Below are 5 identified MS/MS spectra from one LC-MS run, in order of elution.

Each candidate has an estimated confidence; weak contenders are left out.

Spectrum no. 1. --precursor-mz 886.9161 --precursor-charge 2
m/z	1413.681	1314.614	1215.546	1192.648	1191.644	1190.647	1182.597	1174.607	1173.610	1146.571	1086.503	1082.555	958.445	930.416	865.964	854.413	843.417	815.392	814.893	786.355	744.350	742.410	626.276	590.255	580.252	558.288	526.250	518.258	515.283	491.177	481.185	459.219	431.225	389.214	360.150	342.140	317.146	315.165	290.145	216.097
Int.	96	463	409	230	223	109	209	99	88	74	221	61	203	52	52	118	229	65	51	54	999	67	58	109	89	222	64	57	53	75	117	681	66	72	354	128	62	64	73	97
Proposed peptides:
1) [Carbamyl]-TSQVVEQDVPEEVDR (high)
Matched intensity: 70%; Taxon: Homo sapiens; Order not fixed by the main ion series: S2-Q3, P10-E11, D14-R15
Identified fragments: {"internal SQ": 216.097, "y2": 290.145, "internal SQV": 315.165, "b3-H2O": 342.140, "b3": 360.150, "y3": 389.214, "a4": 431.225, "b4": 459.219, "y4": 518.258, "b5": 558.288, "y6": 744.350, "y14++": 814.893, "b7": 815.392, "y7": 843.417, "b8": 930.416, "y8": 958.445, "y9": 1086.503, "y10": 1215.546, "y11": 1314.614, "y12": 1413.681}

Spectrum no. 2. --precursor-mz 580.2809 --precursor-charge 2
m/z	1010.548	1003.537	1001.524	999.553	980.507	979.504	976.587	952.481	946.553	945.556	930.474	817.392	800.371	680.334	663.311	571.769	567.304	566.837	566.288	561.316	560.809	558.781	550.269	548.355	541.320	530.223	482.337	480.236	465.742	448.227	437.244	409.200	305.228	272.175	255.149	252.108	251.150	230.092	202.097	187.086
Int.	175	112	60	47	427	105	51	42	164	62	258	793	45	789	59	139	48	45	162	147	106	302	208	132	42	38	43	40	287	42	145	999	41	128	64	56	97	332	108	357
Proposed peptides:
1) [Carbamyl]-WLHNEYVR (fairly high)
Matched intensity: 57%; Taxon: Homo sapiens; Order not fixed by the main ion series: E5-R8
Identified fragments: {"a1": 202.097, "b1": 230.092, "internal LH": 251.150, "internal HN": 252.108, "y6++": 409.200, "y7++": 465.742, "b3": 480.236, "y4": 566.288, "precursor-NH3++": 571.769, "y5-NH3": 663.311, "y5": 680.334, "y6-NH3": 800.371, "y6": 817.392, "y7": 930.474}

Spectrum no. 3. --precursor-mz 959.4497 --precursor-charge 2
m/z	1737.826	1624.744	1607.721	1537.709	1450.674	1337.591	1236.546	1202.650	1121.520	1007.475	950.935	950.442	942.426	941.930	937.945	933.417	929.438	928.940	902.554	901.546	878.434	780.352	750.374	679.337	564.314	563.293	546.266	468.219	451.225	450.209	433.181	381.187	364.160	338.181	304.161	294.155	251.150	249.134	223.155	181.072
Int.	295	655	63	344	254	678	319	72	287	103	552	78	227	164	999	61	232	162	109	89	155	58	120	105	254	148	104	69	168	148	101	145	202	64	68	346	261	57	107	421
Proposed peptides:
1) [Carbamyl]-HLSSLTDNEQADIFER (high)
Matched intensity: 65%; Taxon: Homo sapiens; Order not fixed by the main ion series: E15-R16
Identified fragments: {"b1": 181.072, "b2": 294.155, "y2": 304.161, "b3": 381.187, "b4-H2O": 450.209, "y3": 451.225, "b4": 468.219, "b5-H2O": 563.293, "y4": 564.314, "y5": 679.337, "y6": 750.374, "y7": 878.434, "precursor-H2O++": 950.442, "precursor-NH3++": 950.935, "y8": 1007.475, "y9": 1121.520, "y10": 1236.546, "y11": 1337.591, "y12": 1450.674, "y13": 1537.709, "y14-NH3": 1607.721, "y14": 1624.744, "y15": 1737.826}

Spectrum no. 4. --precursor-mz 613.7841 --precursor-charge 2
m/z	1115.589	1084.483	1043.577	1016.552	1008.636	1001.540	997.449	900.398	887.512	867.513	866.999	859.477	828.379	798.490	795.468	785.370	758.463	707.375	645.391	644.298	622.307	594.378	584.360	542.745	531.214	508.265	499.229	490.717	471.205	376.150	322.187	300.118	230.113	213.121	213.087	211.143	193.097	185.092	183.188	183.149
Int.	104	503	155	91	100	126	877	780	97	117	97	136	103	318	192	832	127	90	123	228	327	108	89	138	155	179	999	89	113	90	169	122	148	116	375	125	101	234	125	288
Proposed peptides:
1) [Carbamyl]-VSPDYNWFR (high)
Matched intensity: 63%; Taxon: Homo sapiens; Order not fixed by the main ion series: F8-R9
Identified fragments: {"internal SP": 185.092, "internal PD": 213.087, "b2": 230.113, "internal SPD": 300.118, "y2": 322.187, "internal PDY": 376.150, "y7-NH3++": 490.717, "y7++": 499.229, "y3": 508.265, "y8++": 542.745, "y4": 622.307, "y5": 785.370, "y6": 900.398, "y7": 997.449, "y8": 1084.483}

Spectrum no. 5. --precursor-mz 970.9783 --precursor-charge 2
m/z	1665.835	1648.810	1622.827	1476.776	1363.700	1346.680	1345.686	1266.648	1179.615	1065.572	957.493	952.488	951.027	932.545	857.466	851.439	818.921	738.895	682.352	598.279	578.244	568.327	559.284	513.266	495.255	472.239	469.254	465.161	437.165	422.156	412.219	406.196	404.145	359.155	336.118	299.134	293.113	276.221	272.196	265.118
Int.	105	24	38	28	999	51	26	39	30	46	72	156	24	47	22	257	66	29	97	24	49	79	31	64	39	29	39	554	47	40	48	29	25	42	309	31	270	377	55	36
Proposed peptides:
1) [Carbamyl]-EYEIPSNLTPADVFFR (fairly high)
Matched intensity: 76%; Taxon: Homo sapiens; Order not fixed by the main ion series: E1-Y2, P10-D12, F14-R16
Identified fragments: {"internal YE-CO": 265.118, "internal YE": 293.113, "internal PSN": 299.134, "b2": 336.118, "internal YEI": 406.196, "internal IPSN": 412.219, "a3": 437.165, "b3": 465.161, "y3": 469.254, "internal PSNLT": 513.266, "y4": 568.327, "b4": 578.244, "y12++": 682.352, "y13++": 738.895, "y7": 851.439, "y8": 952.488, "y9": 1065.572, "y10": 1179.615, "y11": 1266.648, "y12-H2O": 1345.686, "y12-NH3": 1346.680, "y12": 1363.700, "y13": 1476.776}

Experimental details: Derived from Homo sapiens. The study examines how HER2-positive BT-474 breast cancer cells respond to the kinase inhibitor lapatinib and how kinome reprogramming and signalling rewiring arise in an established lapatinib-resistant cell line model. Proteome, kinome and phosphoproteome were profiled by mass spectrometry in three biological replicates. Recorded for this sample: strain: BT-474; material: cultured breast cancer cells; extract: full proteome, hydrophilic strong anion exchange fractionation; fraction: 19. Proteins were proteolysed with trypsin. Fragmentation mode: HCD.